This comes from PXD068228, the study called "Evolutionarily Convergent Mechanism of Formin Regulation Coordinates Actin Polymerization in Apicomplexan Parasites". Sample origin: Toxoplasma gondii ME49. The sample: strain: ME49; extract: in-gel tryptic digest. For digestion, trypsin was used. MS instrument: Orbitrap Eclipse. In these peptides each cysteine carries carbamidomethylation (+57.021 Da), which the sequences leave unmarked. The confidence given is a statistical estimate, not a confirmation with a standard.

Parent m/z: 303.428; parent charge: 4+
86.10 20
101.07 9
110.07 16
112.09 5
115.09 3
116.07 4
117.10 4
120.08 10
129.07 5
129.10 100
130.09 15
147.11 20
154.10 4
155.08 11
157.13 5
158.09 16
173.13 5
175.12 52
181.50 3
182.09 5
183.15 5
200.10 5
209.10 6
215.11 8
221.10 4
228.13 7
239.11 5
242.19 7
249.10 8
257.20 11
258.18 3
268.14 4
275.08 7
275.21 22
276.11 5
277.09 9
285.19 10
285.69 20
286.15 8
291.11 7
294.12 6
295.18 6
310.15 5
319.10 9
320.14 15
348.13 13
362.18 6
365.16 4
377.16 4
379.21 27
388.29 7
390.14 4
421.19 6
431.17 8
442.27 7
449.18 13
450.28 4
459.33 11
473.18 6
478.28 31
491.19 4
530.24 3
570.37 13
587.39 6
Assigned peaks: 147.11 y1 +K, 275.21 y2 +K, 388.29 y3 +I, 459.33 y4 +A, 587.39 y5 +Q, 129.10 y1-H2O, 130.09 y1-NH3, 257.20 y2-H2O, 258.18 y2-NH3, 570.37 y5-NH3, 285.69 y5-NH3^2, 310.15 int. THA, 86.10 L/I immonium, 101.07 Q immonium, 110.07 H immonium
Match: NTHATVQAIKK
Est. probability: 99%
PTMs: none
Theoretical neutral mass: 1209.6830 Da
Explained intensity: 40%
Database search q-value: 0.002
Source protein: Ribosomal protein RPL17 (RPL17, A0A125YQZ8)
Position in protein: 28-38
Species: Toxoplasma gondii
Precursor neutral mass: 1209.683 Da
Stretches of unproven order: N1-V6